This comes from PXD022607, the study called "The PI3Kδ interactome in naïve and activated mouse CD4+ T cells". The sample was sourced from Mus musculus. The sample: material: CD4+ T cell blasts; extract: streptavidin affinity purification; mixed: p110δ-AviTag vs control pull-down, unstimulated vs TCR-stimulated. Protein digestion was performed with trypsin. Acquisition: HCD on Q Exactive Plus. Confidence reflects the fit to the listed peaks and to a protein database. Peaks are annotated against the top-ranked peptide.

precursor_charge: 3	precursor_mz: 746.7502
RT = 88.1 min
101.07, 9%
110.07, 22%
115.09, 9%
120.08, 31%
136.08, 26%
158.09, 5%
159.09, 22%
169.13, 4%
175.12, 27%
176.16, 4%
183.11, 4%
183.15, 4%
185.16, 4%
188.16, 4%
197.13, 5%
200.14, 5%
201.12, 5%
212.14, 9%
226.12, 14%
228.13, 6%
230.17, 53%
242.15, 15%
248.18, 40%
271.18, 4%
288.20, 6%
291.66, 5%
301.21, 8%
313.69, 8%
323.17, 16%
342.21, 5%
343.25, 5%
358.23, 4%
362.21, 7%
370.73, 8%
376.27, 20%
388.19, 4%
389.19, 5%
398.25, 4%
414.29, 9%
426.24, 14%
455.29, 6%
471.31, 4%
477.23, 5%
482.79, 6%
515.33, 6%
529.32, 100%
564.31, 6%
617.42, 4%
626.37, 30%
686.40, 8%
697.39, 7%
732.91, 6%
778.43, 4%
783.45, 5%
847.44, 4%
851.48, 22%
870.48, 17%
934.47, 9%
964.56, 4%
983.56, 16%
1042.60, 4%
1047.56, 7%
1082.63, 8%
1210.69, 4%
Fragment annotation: 101.07 imm(Q); 158.09 y1-NH3; 175.12 y1; 230.17 intact tag; 271.18 y2-NH3; 288.20 y2; 301.21 b1; 323.17 y5-NH3²⁺; 414.29 b2; 515.33 y4; 529.32 b3; 564.31 PPQLQ internal; 626.37 b4; 783.45 y7-CH4SO; 847.44 y7; 851.48 b6; 870.48 y8-CH4SO; 934.47 y8; 964.56 b7; 983.56 y9-CH4SO; 1047.56 y9; 1082.63 y10-CH4SO; 1210.69 y11-CH4SO
Possible identities:
* [TMT6plex]-ALDPPQLQVISNAM[Oxidation]NLLR (almost certain, 99%)
Modified residues: a TMT 6/10/11-plex tag on the N-terminus and oxidation on M14; Share of listed intensity explained: 50%; Bonds covered: 12 of 17; Protein's organism: Mus musculus; Measured neutral mass: 2237.229 Da